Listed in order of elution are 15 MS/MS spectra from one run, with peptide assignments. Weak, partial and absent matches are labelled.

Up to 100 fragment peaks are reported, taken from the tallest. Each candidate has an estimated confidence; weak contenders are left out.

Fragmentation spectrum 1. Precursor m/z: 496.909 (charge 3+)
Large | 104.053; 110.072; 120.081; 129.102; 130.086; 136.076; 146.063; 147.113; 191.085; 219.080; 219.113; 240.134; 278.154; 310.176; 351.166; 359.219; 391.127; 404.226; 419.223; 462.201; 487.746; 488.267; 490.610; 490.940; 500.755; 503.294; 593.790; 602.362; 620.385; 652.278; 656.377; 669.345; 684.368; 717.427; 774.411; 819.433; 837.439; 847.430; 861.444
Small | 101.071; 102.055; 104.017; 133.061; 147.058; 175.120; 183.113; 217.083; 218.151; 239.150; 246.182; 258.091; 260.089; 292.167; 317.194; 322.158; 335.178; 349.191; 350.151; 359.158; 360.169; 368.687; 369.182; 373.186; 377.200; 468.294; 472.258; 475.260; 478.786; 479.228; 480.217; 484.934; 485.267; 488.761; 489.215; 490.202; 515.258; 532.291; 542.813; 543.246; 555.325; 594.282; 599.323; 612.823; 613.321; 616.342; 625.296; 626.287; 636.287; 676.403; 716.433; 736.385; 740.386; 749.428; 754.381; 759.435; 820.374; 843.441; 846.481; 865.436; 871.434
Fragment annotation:
ion	m/z
y1	147.113
y2	218.151
y4	532.291
y5	669.345
y5++	335.178
y6	740.386
y7	837.439
y7++	419.223
y8++	500.755
y10++	593.790
b4	489.215
b5	652.278
b7	820.374
b9++	543.246
b10++	636.287
y1-H2O	129.102
y1-NH3	130.086
y4-NH3	515.258
a1	147.058
Imm-Q	101.071
Imm-H	110.072
Imm-Y	136.076
Likeliest peptide: C[+71.0371]KADYPAHQWAK, probability 0.90
Probable co-eluting peptide: MSGDVVSAAR (2+), giving y1 175.120, b2 219.080, y3 317.194, b4 391.127, y4 404.226, b5 490.202, y5 503.294, y6 602.362, y8 774.411, y9 861.444

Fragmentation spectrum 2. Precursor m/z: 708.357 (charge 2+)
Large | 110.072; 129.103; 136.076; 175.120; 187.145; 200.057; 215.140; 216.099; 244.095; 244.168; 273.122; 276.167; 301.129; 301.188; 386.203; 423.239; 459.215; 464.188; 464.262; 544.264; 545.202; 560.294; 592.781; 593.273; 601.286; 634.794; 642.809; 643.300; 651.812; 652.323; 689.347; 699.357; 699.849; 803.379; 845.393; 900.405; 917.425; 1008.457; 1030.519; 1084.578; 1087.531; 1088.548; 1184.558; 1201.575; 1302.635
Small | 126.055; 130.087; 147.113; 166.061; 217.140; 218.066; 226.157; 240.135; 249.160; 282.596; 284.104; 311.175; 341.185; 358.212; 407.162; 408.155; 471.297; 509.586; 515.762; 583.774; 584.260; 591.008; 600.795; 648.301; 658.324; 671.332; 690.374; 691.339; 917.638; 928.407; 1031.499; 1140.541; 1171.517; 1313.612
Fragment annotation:
ion	m/z
y1	175.120
y2	276.167
y3	423.239
y4	560.294
y5	689.347
y6	803.379
y7	917.425
y7++	459.215
y8	1030.519
y8++	515.762
y9	1087.531
y9++	544.264
y10	1201.575
y10++	601.286
y11	1302.635
y11++	651.812
b2	215.140
b4	386.203
b10	1140.541
y5-H2O	671.332
y7-NH3	900.405
y10-NH3	1184.558
y10-NH3++	592.781
y11-H2O++	642.809
y11-NH3++	643.300
b3-H2O	311.175
a2	187.145
a3	301.188
a4	358.212
prec-H2O++	699.357
prec-NH3++	699.849
TN internal	216.099
NE internal	244.095
TNG internal	273.122
Imm-H	110.072
Likeliest peptide: ITNGINNEHFTR, probability 0.99
Backbone bonds with an ion: 11 of 11

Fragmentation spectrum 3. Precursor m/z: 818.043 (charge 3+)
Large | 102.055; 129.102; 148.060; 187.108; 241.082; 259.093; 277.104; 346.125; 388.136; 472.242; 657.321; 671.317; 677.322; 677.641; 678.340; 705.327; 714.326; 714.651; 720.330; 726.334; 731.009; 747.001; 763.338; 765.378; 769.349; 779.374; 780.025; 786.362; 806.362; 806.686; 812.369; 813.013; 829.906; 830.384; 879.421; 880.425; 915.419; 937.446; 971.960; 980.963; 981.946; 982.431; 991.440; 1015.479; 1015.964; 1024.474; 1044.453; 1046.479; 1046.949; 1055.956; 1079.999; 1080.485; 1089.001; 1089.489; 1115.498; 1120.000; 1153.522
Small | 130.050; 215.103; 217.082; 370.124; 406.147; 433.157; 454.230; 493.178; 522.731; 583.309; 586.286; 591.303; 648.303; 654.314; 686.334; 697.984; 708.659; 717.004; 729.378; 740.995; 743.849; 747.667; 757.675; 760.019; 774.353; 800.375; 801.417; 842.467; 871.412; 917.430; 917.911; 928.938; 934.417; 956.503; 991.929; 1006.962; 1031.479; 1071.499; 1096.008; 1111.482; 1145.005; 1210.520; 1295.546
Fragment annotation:
ion	m/z
y6	591.303
y7	678.340
y8	765.378
y9	879.421
y13	1295.546
b7	729.378
b8	842.467
b9	956.503
b23++	1153.522
y1-H2O	129.102
y10-NH3	991.440
b6-NH3	583.309
b14-NH3++	714.326
b23-NH3++	1145.005
prec-NH3+++	812.369
Imm-E	102.055
Likeliest peptide: KAALTDELNNSGDDENSSANATSK, probability 0.90
Backbone bonds with an ion: 9 of 23

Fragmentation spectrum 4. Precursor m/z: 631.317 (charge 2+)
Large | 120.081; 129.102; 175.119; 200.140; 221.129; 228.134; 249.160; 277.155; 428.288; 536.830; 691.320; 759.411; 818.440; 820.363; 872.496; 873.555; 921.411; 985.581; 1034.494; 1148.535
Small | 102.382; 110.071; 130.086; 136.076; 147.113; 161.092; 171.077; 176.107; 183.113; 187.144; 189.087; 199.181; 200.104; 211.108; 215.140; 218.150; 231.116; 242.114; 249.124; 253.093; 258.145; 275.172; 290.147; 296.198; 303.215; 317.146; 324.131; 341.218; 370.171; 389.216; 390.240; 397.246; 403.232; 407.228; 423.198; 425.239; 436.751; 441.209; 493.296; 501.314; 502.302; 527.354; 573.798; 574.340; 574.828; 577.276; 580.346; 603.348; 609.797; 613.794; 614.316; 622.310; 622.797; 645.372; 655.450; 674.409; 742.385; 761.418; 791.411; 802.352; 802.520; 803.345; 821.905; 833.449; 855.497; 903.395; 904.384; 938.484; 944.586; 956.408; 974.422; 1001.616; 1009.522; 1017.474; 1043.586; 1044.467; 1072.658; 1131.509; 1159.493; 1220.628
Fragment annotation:
ion	m/z
y1	175.119
y2	290.147
y3	403.232
y4	577.276
y5	691.320
y6	820.363
y7	921.411
y8	1034.494
y9	1148.535
b2	228.134
b3	341.218
y6-H2O	802.352
y7-H2O	903.395
y7-NH3	904.384
y8-NH3	1017.474
y9-NH3	1131.509
b2-NH3	211.108
b4-NH3	425.239
a2	200.140
prec-H2O++	622.310
prec-NH3++	622.797
IT-CO internal	187.144
IT internal	215.140
Likeliest peptide: LNITENC[+71.0371]IDR, probability 0.90
Probable co-eluting peptide: TSAGAAFKVPIAK (2+), giving y1 147.113, b2 189.087, y2 218.150, b4 317.146, y4 428.288, y5 527.354, y6 655.450, y7 802.520, b9 833.449, y8 873.555, y10 1001.616, b11 1043.586, y11 1072.658

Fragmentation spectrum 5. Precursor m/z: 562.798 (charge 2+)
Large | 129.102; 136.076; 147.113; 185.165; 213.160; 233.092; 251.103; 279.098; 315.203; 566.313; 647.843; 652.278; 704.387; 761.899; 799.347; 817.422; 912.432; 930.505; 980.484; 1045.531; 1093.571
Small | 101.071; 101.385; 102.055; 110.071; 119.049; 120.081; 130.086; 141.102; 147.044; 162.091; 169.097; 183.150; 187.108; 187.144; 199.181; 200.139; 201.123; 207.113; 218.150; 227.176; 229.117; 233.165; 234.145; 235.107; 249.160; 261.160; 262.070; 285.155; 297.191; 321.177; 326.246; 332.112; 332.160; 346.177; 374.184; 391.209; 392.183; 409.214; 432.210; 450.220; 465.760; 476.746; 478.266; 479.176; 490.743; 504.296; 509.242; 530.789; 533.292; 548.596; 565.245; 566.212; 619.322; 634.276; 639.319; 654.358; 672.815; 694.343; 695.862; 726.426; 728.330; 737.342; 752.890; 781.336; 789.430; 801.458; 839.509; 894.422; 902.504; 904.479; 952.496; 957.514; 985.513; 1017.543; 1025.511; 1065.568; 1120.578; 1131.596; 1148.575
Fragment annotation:
ion	m/z
y1	147.113
y2	234.145
y3	321.177
y4	450.220
y5	565.245
y6	652.278
y7	799.347
y8	912.432
y9	1025.511
b2	213.160
b3	326.246
y1-H2O	129.102
y1-NH3	130.086
y4-H2O	432.210
y7-H2O	781.336
y8-H2O	894.422
a2	185.165
SDE internal	332.112
FSDE internal	479.176
Imm-E	102.055
Imm-F	120.081
Likeliest peptide: VIIFSDESSK, probability 0.99
Backbone bonds with an ion: 9 of 9
Probable co-eluting peptide: YDIYARPISEYPAK (3+), giving y2 218.150, b2 279.098, y3 315.203, b3 392.183, y4 478.266, y6 694.343, y8 904.479

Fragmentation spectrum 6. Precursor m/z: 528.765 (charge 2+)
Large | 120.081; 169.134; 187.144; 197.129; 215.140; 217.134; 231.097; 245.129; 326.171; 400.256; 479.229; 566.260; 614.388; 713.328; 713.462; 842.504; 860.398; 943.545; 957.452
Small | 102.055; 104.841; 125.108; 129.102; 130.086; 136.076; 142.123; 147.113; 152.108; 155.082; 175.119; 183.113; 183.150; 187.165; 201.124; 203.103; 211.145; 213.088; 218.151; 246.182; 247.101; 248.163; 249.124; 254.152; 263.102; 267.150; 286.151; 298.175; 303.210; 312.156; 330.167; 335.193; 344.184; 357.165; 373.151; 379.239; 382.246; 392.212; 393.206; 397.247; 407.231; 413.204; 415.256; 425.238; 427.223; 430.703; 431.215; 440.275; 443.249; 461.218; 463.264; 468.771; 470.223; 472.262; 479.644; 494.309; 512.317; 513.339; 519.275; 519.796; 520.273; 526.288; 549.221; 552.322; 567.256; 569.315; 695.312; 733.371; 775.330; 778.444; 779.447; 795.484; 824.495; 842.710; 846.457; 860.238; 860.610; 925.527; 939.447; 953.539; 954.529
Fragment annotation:
ion	m/z
y1	147.113
y2	248.163
y3	335.193
y4	392.212
y5	566.260
y6	713.328
y6++	357.165
y7	860.398
y7++	430.703
y8	957.452
y8++	479.229
b2	197.129
y1-H2O	129.102
y1-NH3	130.086
y6-H2O	695.312
y8-H2O	939.447
y8-H2O++	470.223
a2	169.134
Imm-F	120.081
Likeliest peptide: VPFFC[+71.0371]GSTK, probability 0.90
Probable co-eluting peptide: ITEVTIPGVK (2+), giving b2 215.140, y2 246.182, b3 344.184, y4 400.256, b4 443.249, y5 513.339, y6 614.388, y8 842.504, y9 943.545

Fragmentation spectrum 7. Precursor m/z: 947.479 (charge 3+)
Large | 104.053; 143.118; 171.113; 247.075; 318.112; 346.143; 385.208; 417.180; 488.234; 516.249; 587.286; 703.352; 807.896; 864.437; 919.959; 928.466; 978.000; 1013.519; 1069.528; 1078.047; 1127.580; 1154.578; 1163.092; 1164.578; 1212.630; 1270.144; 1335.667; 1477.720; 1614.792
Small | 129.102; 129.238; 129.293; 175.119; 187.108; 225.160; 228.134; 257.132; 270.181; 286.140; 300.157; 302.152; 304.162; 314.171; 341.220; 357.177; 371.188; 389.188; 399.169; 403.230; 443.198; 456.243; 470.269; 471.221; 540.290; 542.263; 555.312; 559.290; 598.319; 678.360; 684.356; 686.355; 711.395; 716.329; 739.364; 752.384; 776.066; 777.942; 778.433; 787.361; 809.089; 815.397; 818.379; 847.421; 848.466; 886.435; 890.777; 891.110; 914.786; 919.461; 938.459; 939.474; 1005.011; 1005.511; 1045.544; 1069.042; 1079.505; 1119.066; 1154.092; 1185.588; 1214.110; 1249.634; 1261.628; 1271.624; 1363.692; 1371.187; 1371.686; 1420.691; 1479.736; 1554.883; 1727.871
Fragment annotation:
ion	m/z
y1	175.119
y2	304.162
y3	403.230
y4	540.290
y5	703.352
y6	818.379
y8	1045.544
y10	1249.634
y12	1420.691
y14	1614.792
y14++	807.896
y15	1727.871
y15++	864.437
y16++	928.466
y17++	978.000
y18++	1013.519
y19++	1078.047
y20++	1127.580
y21++	1163.092
y22++	1212.630
y23++	1270.144
y24++	1335.667
y24+++	890.777
y25++	1371.187
b2	171.113
b3	302.152
b4	417.180
b5	516.249
b6	587.286
b7	686.355
b8	815.397
b9	886.435
b13	1363.692
y16-H2O++	919.461
y16-NH3++	919.959
y18-NH3++	1005.011
y19-H2O++	1069.042
y20-NH3++	1119.066
y21-H2O++	1154.092
y21-NH3++	1154.578
y23-NH3++	1261.628
b4-H2O	399.169
b19-NH3++	939.474
a2	143.118
a4	389.188
a6	559.290
VQ internal	228.134
MD internal	247.075
VAV internal	270.181
DVA internal	286.140
AVE internal	300.157
AMD internal	318.112
VQI internal	341.220
MDV internal	346.143
DVAV internal	385.208
Imm-M	104.053
y24+++ iso1	891.110
y18-NH3++ iso1	1005.511
y25++ iso1	1371.686
Likeliest peptide: VAMDVAVEAVQIHGGNGFVKDYHVER, probability 0.99
Backbone bonds with an ion: 22 of 25

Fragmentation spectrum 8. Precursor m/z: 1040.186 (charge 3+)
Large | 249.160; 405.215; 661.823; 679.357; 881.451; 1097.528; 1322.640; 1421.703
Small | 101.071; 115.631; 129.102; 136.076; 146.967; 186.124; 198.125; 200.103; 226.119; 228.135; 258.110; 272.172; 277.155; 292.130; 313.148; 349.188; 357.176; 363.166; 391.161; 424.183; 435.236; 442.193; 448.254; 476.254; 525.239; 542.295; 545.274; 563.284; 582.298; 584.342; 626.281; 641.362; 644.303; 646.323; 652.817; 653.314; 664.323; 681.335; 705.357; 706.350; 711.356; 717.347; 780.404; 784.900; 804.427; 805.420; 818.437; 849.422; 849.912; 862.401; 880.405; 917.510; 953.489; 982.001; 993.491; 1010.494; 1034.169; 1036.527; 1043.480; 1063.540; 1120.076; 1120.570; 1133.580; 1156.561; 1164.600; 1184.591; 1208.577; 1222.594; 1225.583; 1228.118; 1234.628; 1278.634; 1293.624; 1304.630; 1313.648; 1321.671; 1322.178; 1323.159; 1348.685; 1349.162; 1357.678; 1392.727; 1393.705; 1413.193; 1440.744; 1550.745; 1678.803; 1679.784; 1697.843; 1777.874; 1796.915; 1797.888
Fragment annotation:
ion	m/z
y2	272.172
y3	435.236
y4	582.298
y5	679.357
y6	780.404
y7	881.451
y8	1010.494
y9	1097.528
y10	1225.583
y11	1322.640
y11++	661.823
y12	1421.703
y12++	711.356
y13	1550.745
y14	1678.803
y15	1777.874
y16++	953.489
y17++	982.001
y18++	1063.540
y19++	1120.076
y20++	1184.591
y21++	1228.118
y22++	1278.634
y24++	1357.678
b2	277.155
b3	405.215
b4	476.254
b5	563.284
b6	664.323
b8	880.405
b9	993.491
b10	1156.561
b13	1440.744
b14++	784.900
b15	1697.843
b15++	849.422
b16	1796.915
y11-H2O	1304.630
y11-H2O++	652.817
y11-NH3++	653.314
y23-NH3++	1313.648
y24-NH3++	1349.162
y25-NH3++	1413.193
b5-H2O	545.274
b6-H2O	646.323
b8-H2O	862.401
a2	249.160
a4	448.254
prec-H2O+++	1034.169
GK internal	186.124
PQ-CO internal	198.125
QA internal	200.103
PQ internal	226.119
VQ internal	228.135
QE internal	258.110
YQ internal	292.130
PQS internal	313.148
YGK internal	349.188
VQE internal	357.176
YQA internal	363.166
PQSE internal	442.193
Imm-Q	101.071
Imm-Y	136.076
y19++ iso1	1120.570
Likeliest peptide: IYQASTSELYGKVQEVPQSETTPFYPR, probability 0.99
Backbone bonds with an ion: 24 of 26

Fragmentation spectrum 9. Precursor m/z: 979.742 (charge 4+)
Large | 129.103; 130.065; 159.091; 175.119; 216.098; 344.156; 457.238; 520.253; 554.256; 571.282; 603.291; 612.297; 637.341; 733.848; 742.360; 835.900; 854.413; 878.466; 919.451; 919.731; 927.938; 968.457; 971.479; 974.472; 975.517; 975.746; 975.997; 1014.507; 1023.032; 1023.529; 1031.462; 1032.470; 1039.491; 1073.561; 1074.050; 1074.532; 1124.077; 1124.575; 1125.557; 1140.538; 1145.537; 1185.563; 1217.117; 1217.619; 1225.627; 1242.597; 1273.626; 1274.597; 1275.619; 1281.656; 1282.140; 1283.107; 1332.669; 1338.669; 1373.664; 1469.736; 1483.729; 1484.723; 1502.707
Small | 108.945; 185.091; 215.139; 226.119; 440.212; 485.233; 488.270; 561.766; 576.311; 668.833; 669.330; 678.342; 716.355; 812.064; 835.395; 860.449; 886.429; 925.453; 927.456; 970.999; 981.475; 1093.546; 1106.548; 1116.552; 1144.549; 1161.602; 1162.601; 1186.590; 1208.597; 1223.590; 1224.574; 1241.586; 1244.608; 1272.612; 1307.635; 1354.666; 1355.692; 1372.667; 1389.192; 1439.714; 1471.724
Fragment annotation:
ion	m/z
y1	175.119
y5	637.341
y9++	488.270
y10	1161.602
y12	1332.669
y13	1469.736
y15++	860.449
y18++	1023.032
y19++	1073.561
y20++	1124.077
y21++	1217.117
y22++	1281.656
b4	457.238
b5	571.282
b7	854.413
b8	968.457
b9	1039.491
b9++	520.253
b10	1140.538
b11	1241.586
b12	1354.666
b13	1483.729
b13++	742.360
b14++	835.395
y18-NH3++	1014.507
y21-NH3++	1208.597
y22-H2O++	1272.612
b4-NH3	440.212
b5-NH3	554.256
b10-H2O++	561.766
b11-H2O	1223.590
b11-NH3	1224.574
b11-H2O++	612.297
b12-H2O++	668.833
b12-NH3++	669.330
b13-NH3++	733.848
b16-H2O++	927.456
b16-NH3++	927.938
PGA internal	226.119
PVEHI internal	576.311
Imm-W	159.091
b14++ iso1	835.900
y18++ iso1	1023.529
y20++ iso1	1124.575
y10 iso1	1162.601
y21++ iso1	1217.619
b11 iso1	1242.597
b13 iso1	1484.723
Likeliest peptide: KAEQNPWNATTLEWTTPVEHIHGNWPGAIPEVHR, probability 0.99
Backbone bonds with an ion: 19 of 33

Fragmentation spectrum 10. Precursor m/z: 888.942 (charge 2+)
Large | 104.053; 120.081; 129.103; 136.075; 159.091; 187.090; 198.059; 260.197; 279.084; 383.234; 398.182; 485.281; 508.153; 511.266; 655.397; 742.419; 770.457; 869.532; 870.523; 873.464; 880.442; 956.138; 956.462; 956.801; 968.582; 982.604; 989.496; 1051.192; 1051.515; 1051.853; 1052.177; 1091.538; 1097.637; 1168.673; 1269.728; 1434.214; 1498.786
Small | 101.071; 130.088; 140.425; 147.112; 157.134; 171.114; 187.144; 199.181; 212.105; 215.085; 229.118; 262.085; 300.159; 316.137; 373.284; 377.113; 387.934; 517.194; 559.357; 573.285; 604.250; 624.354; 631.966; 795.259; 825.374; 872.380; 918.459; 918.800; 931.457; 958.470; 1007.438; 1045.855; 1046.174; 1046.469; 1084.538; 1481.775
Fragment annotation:
ion	m/z
y1	147.112
y2	260.197
y3	373.284
y4	559.357
y6	770.457
y7	869.532
y8	982.604
y9	1097.637
y10	1168.673
y11	1269.728
y13	1498.786
b2	279.084
b4	508.153
b7	795.259
y1-H2O	129.103
y1-NH3	130.088
y13-NH3	1481.775
b2-CH4SO	215.085
M(ox)ND internal	377.113
PNW internal	398.182
PNWL internal	511.266
PNWLL internal	624.354
Imm-M	104.053
Imm-W	159.091
Likeliest peptide: MM(ox)NDTADIVPNWLLK, probability 0.60 or M(ox)MNDTADIVPNWLLK, probability 0.40
Localization is not certain.

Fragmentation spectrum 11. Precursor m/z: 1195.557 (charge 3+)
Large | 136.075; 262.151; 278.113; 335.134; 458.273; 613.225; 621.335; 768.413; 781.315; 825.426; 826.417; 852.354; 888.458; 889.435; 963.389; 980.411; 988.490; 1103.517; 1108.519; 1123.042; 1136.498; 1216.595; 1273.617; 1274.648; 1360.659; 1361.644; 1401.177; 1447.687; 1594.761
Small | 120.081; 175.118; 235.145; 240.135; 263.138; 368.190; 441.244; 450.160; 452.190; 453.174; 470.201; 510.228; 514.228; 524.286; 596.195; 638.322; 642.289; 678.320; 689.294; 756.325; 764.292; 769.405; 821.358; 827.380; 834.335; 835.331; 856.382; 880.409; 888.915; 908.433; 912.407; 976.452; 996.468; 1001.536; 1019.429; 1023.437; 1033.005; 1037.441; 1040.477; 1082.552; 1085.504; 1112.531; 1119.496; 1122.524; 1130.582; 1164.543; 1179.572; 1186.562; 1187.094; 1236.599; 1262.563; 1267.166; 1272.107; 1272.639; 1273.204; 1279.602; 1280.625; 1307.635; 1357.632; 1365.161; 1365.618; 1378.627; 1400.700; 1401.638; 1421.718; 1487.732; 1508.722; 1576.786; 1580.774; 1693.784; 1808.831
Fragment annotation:
ion	m/z
y1	175.118
y2	262.151
y4	458.273
y5	621.335
y6	768.413
y7	825.426
y8	988.490
y9	1103.517
y10	1216.595
y11	1273.617
y12	1360.659
y13	1447.687
y14	1594.761
y16	1808.831
b2	278.113
b3	335.134
b5	613.225
b7	781.315
b8	852.354
b9	980.411
b10	1037.441
b11	1136.498
y4-NH3	441.244
y9-H2O	1085.504
b5-NH3	596.195
b7-NH3	764.292
b8-H2O	834.335
b8-NH3	835.331
b9-NH3	963.389
b10-H2O	1019.429
PAA internal	240.135
NGYD internal	450.160
PAAQGV internal	524.286
Imm-F	120.081
Imm-Y	136.075
Likeliest peptide: YNGYDPAAQGVNQNGNLDVFSSGIDYGFYPVSR, probability 0.99
Backbone bonds with an ion: 22 of 32
Probable co-eluting peptide: VYYGSSQADAANIGFDDEFIYKEIPLPYNER (3+), giving b2 263.138, y5 678.320, b8 856.382, y7 888.458, y8 1001.536, y9 1130.582

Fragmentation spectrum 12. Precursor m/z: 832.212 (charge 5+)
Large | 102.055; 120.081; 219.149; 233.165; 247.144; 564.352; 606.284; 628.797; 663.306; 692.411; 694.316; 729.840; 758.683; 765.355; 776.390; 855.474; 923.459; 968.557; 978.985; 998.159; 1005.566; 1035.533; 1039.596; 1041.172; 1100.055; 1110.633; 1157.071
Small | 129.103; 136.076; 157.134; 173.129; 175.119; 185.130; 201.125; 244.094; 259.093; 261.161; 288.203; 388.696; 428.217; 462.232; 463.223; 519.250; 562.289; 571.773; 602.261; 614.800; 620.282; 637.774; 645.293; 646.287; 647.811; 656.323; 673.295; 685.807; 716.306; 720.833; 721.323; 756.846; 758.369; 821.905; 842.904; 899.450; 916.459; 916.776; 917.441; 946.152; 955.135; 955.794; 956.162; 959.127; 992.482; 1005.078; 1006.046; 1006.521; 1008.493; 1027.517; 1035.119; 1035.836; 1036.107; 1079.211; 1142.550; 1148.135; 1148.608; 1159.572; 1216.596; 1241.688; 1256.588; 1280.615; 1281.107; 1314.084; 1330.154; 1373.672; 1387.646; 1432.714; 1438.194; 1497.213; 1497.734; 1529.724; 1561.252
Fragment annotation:
ion	m/z
y1	175.119
y4	519.250
y5	606.284
y6	663.306
y7	776.390
y7++	388.696
y8	923.459
y8++	462.232
y11++	647.811
y25++	1330.154
b2	247.144
b4	463.223
b5	562.289
b12++	685.807
b15++	842.904
b16++	899.450
b26+++	917.441
b27+++	955.135
b28+++	998.159
b29++	1561.252
b29+++	1041.172
y6-H2O	645.293
y6-NH3	646.287
y7-H2O	758.369
b24-H2O++	1280.615
b24-NH3++	1281.107
a2	219.149
Imm-E	102.055
Imm-F	120.081
Likeliest peptide: VFSEVNEVAEEHKADLIVMGSHGVDGLEEIFIGSNTER, probability 0.90
Backbone bonds with an ion: 17 of 37

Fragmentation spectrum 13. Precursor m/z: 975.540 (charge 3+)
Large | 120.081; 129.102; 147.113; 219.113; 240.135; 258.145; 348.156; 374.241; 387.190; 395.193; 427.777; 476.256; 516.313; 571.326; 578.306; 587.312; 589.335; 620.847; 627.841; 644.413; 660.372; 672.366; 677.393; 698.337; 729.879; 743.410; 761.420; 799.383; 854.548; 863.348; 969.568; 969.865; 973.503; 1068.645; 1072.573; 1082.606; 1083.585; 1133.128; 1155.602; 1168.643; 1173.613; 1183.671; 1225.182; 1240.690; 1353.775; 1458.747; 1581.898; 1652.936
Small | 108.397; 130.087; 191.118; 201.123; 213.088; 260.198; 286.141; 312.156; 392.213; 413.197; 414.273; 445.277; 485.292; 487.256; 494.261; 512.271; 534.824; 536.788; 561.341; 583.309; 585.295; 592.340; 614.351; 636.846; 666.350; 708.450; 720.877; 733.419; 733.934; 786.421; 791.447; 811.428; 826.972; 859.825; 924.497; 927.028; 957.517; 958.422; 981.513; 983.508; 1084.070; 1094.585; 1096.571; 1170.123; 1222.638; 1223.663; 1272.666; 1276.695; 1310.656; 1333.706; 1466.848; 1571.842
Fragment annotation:
ion	m/z
y1	147.113
y2	260.198
y3	374.241
y4	445.277
y5	516.313
y6	644.413
y8	854.548
y8++	427.777
y9	969.568
y9++	485.292
y10	1068.645
y10++	534.824
y11	1183.671
y11++	592.340
y12	1240.690
y12++	620.847
y13	1353.775
y13++	677.393
y14	1466.848
y14++	733.934
y15	1581.898
y15++	791.447
y16	1652.936
y16++	826.972
y18++	927.028
y21++	1082.606
y22++	1133.128
y23++	1168.643
y24++	1225.182
y25+++	859.825
b2	219.113
b3	348.156
b4	476.256
b5	589.335
b6	660.372
b7	761.420
b9	973.503
b9++	487.256
b10	1072.573
b10++	536.788
b11	1173.613
b11++	587.312
b12++	636.846
b13++	672.366
b14	1458.747
b14++	729.879
b15	1571.842
b15++	786.421
y1-H2O	129.102
y1-NH3	130.087
y12-NH3	1223.663
b5-H2O	571.326
b7-H2O	743.410
b11-H2O	1155.602
b11-H2O++	578.306
b12-H2O++	627.841
b14-H2O++	720.877
a2	191.118
a5	561.341
prec-NH3+++	969.865
VT internal	201.123
PD internal	213.088
EK-H2O internal	240.135
EK internal	258.145
VAD internal	286.141
PDV internal	312.156
TVAD internal	387.190
KLAT internal	414.273
PDVTV internal	512.271
PDVTVA internal	583.309
Imm-F	120.081
Likeliest peptide: FAEKLATPDVTVADIIGDVDPIKAANLK, probability 0.99
Backbone bonds with an ion: 24 of 27

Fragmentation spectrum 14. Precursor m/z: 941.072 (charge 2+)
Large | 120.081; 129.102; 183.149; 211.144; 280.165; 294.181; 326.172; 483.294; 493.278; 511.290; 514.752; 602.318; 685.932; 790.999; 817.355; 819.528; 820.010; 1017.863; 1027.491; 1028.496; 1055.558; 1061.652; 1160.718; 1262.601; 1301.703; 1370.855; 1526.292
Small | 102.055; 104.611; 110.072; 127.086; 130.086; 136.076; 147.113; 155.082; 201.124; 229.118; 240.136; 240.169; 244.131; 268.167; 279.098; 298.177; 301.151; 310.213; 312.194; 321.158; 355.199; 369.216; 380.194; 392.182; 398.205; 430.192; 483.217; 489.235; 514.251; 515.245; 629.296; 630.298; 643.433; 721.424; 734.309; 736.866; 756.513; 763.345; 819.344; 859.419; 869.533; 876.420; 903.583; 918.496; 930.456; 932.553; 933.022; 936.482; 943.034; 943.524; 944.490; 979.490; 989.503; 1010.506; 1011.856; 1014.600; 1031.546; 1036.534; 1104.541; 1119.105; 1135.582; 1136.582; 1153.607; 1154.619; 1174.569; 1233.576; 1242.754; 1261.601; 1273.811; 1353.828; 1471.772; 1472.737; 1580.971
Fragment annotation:
ion	m/z
y1	147.113
y5	643.433
y6	756.513
y7	903.583
y9	1061.652
y10	1160.718
y11	1273.811
y12	1370.855
y12++	685.932
y14++	790.999
b3	244.131
b4	301.151
b5	398.205
b6	511.290
b8	721.424
y1-H2O	129.102
y1-NH3	130.086
y12-NH3	1353.828
b5-H2O	380.194
b6-H2O	493.278
a6	483.294
prec-NH3++	932.553
GPL internal	268.167
PIV internal	310.213
Imm-F	120.081
Likeliest peptide: SGVGPLPIVGTFLNLLRK, probability 0.99
Backbone bonds with an ion: 11 of 17

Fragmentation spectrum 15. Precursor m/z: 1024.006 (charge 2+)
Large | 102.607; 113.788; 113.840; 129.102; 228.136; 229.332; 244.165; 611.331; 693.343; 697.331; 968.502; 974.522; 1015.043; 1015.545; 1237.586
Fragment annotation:
ion	m/z
y2	244.165
y10	1237.586
y16++	968.502
b6	697.331
y1-H2O	129.102
Likeliest peptide: (pyro)-QALTNWITNYLNEMQPK, probability 0.90
Backbone bonds with an ion: 4 of 16

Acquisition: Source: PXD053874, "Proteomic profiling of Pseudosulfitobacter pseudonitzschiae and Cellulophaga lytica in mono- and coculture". Species listed for the study: Cellulophaga lytica and Pseudosulfitobacter pseudonitzschiae. Experimental condition: material: cells from agar colonies; medium: RMAR agar (1.2% agar). Enzymatic digestion was performed using trypsin. Fragmentation: HCD; instrument: Orbitrap Exploris 480.